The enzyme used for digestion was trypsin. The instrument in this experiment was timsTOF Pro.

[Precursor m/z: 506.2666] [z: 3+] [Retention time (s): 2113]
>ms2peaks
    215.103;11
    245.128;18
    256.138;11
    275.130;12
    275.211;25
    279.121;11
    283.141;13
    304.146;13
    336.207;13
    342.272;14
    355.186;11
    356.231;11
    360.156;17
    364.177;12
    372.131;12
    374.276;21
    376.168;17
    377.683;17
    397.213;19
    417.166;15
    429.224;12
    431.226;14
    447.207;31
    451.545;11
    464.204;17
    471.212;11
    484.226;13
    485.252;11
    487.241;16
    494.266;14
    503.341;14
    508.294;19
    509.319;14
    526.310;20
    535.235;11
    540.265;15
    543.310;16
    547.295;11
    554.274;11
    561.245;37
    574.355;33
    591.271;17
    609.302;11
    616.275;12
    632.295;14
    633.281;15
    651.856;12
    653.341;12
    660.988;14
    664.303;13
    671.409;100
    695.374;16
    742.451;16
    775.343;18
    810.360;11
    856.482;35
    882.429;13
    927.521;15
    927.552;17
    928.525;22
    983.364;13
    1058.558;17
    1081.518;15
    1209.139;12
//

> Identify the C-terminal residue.
Residue: lysine (K).

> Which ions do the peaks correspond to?
y2 +KK 275.211
y3 +V 374.276
y5 +AE 574.355
y6 +P 671.409
y6²⁺ 336.207
y7 +A 742.451
y8 +N 856.482
y9 +A 927.521
y10 +M 1058.558
y12²⁺ +PF 651.856
b2 +VD 215.103
b7 775.343
int NAP 283.141
int DPF 360.156
int PFM 376.168
int PFMA 447.207
int PFMAN 561.245

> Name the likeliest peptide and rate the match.
VDPFMANAPAEVKK (confidence 0.99)

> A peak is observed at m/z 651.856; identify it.
The peak at m/z 651.856 belongs to y12²⁺, i.e. the last 12 residues (PFMANAPAEVKK), charge 2+.